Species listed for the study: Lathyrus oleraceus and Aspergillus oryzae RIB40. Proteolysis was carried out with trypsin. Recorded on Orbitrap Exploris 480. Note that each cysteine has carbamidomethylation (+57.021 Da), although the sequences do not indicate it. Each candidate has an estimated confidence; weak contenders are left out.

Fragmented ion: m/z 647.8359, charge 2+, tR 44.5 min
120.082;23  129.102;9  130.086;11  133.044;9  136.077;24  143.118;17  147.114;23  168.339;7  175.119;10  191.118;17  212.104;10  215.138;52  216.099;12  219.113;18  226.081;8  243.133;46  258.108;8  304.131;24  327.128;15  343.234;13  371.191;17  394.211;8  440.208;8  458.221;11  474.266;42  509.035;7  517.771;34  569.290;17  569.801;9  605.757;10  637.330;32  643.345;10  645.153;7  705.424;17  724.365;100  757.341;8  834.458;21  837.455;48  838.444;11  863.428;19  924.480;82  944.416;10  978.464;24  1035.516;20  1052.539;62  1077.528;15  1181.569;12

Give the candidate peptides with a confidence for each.
1) LEQSLSYGLER 99%

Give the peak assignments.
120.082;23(n/a)  129.102;9(n/a)  130.086;11(n/a)  133.044;9(n/a)  136.077;24(imm. Y)  143.118;17(n/a)  147.114;23(n/a)  168.339;7(n/a)  175.119;10(y1)  191.118;17(n/a)  212.104;10(n/a)  215.138;52(a2)  216.099;12(internal QS)  219.113;18(n/a)  226.081;8(n/a)  243.133;46(b2)  258.108;8(internal EQ)  304.131;24(n/a)  327.128;15(n/a)  343.234;13(n/a)  371.191;17(b3)  394.211;8(n/a)  440.208;8(b4-H2O)  458.221;11(b4)  474.266;42(y4)  509.035;7(n/a)  517.771;34(y9-H2O++)  569.290;17(n/a)  569.801;9(n/a)  605.757;10(n/a)  637.330;32(y5)  643.345;10(n/a)  645.153;7(n/a)  705.424;17(n/a)  724.365;100(y6)  757.341;8(n/a)  834.458;21(n/a)  837.455;48(y7)  838.444;11(n/a)  863.428;19(n/a)  924.480;82(y8)  944.416;10(n/a)  978.464;24(n/a)  1035.516;20(y9-NH3)  1052.539;62(y9)  1077.528;15(n/a)  1181.569;12(y10)

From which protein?
Coatomer subunit beta' (AO090011000577, Q2U058, Aspergillus oryzae), residues 262 to 272.

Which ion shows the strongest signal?
m/z 724.365 corresponds to y6, i.e. the last 6 residues (SYGLER), charge 1+.